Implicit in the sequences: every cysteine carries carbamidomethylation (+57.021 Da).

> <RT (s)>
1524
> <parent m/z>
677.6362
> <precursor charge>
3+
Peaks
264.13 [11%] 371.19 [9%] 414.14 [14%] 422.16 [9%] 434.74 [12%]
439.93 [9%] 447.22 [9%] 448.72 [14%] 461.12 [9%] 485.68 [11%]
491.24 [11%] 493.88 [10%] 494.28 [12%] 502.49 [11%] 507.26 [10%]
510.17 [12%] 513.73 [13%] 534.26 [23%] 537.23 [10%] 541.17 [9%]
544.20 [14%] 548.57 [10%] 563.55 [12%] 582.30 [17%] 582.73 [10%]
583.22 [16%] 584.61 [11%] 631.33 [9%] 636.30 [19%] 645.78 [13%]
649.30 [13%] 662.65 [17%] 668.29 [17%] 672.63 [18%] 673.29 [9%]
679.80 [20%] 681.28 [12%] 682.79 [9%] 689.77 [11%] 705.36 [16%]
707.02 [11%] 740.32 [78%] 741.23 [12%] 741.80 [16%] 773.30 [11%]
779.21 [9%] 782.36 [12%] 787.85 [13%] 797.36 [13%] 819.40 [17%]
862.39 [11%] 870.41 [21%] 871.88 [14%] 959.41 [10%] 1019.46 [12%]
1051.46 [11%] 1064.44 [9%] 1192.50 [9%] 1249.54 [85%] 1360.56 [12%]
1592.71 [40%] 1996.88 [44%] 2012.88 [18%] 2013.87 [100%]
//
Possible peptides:
1. QYFLTEGEDENDDTAKR: 0.90
Chemical formula: C85H127N23O35 | Precursor error: +0.1 ppm | Backbone bonds with an ion: 6 of 16 | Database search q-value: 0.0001 | Protein match: Ca2+:H+ antiporter (SAMN05444388_11716, A0A1M5VE37) | Protein positions: 187-203 | Measured neutral mass: 2029.887 Da
Interpreted peaks:
264.13 → a2
534.26 → b4-H2O
636.30 → b5-NH3
681.28 → y12-NH3^2
705.36 → y6
740.32 → y13^2
782.36 → b6
787.85 → y14-H2O^2
819.40 → y7
1192.50 → y10
1249.54 → y11
1360.56 → y12-H2O
1592.71 → y14

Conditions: The material is from Flavobacterium johnsoniae. enzyme=trypsin. Acquisition instrument: timsTOF Pro.